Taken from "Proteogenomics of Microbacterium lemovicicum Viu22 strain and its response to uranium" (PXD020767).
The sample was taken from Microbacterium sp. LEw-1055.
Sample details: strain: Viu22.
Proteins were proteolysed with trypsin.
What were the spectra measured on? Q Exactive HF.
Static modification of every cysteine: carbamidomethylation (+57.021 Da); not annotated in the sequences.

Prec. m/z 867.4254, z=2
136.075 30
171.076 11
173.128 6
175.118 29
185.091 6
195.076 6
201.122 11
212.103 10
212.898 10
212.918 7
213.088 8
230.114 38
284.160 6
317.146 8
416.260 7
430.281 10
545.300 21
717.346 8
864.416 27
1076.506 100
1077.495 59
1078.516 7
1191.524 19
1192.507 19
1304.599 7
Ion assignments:
mz,ion
1076.506,y(10)
230.114,int(TQ)
175.118,y(1)
864.416,y(8)
545.300,y(5)
1191.524,y(11)
201.122,b(2)
212.103,int(TQ-H2O)
717.346,y(7)
213.088,int(DP)
317.146,int(STQ)
1304.599,y(12)
416.260,y(4)
185.091,int(DP-CO)
173.128,a(2)
284.160,b(3)-H2O
Likeliest peptide: ISTQIDPDFGDEAAVR
Confidence: 90%
Modifications: none; Chemical formula: C74H116N20O28; Matched intensity: 66%; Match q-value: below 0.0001